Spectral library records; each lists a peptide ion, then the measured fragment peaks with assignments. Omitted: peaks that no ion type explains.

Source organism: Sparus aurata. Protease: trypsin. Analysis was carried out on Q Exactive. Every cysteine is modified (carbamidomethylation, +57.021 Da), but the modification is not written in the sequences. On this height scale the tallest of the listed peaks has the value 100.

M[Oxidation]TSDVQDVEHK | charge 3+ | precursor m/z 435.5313
101.072 62 immonium Q
102.056 25 immonium E
110.072 100 immonium H
129.103 57 y1-18
130.087 29 y1-17
147.114 33 y1
187.108 30 internal DV-28
215.103 10 internal DV
244.095 9 internal QD
249.091 30 b2
256.646 11 y4^2
266.162 25 y2-18
267.110 20 internal EH
284.173 48 y2
318.113 9 b3-18
369.183 10 y6-18^2
369.676 14 y6-17^2
387.153 9 b4-64
395.205 30 y3-18
413.216 22 y3
427.723 8 y7^2
433.141 28 b4-18
451.152 43 b4
512.285 35 y4
550.219 15 b5
609.301 14 y5-18
627.313 63 y5
738.346 46 y6-17
755.369 17 y6
854.438 9 y7
Conf.: 99%

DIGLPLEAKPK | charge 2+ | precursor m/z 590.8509
84.044 15 immonium E-18
84.081 23 immonium K-17
86.096 100 immonium L/I
102.055 11 immonium E
129.101 39 y1-18
130.085 11 y1-17
147.112 18 y1
201.122 62 a2
229.117 36 b2
244.164 10 y2
286.138 82 b3
340.184 11 internal PLE
391.739 19 y7^2
411.221 19 internal PLEA
539.315 19 internal PLEAK
572.337 6 y5
782.471 61 y7
952.573 12 y9
Conf.: 99%